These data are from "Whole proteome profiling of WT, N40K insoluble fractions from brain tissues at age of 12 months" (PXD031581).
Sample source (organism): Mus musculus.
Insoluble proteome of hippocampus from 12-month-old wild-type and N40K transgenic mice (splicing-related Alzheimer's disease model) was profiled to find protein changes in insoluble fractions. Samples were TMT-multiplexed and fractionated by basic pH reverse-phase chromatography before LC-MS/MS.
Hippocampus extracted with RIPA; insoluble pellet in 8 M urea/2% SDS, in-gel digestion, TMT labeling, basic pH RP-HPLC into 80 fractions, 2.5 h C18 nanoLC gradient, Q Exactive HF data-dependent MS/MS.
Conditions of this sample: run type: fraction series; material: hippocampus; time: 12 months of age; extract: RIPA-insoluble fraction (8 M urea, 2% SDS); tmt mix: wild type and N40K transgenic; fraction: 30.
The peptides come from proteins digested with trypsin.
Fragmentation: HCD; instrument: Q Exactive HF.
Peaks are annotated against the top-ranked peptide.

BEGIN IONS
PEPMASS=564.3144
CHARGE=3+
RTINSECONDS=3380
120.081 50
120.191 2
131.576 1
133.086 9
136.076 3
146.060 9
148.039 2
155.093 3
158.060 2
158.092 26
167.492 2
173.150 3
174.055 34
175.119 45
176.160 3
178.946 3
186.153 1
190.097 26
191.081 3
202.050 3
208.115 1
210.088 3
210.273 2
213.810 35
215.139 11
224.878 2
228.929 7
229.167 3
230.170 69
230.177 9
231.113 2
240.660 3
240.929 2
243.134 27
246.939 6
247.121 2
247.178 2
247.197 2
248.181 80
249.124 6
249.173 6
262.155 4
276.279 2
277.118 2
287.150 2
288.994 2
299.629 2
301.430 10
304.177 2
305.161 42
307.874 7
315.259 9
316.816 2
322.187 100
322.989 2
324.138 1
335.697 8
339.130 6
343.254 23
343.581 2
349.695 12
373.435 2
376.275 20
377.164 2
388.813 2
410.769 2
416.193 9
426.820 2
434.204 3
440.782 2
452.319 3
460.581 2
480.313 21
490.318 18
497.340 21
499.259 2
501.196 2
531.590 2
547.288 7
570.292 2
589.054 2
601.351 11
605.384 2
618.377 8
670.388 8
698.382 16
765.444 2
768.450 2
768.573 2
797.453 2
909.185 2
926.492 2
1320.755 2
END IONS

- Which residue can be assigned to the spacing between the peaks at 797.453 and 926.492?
  A residue mass of 129.043, that of glutamate (E), matches the observed gap of 129.039.

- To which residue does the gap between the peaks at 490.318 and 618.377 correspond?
  Difference 128.059, in line with glutamine (Q) (residue mass 128.059).

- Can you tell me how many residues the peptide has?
  9 residues.

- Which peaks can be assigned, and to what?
  imm(F) (120.08), cleaved tag (230.17), b2(2+) (240.66), a1 (315.26), b1 (343.25), b3(2+) (349.70), y1 (376.28), a2 (452.32), b2 (480.31), y2 (490.32), y3-17 (601.35), y3 (618.38), a3 (670.39), b3 (698.38), y4 (765.44), b4 (797.45), b5 (926.49)

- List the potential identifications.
  [TMT6plex]-LHW[Dioxidation]VEFQNK[TMT6plex]
Confidence: highly likely

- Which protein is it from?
  V-type proton ATPase 116 kDa subunit a 1 (Atp6v0a1, Q9Z1G4), residues 807 to 815; number of other genes with the same peptide: 3.

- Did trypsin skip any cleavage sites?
  No missed sites.

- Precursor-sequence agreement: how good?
  The error is -1.8 ppm, given a calculated m/z of 564.3154.

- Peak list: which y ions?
  y1, y2, y3 and y4.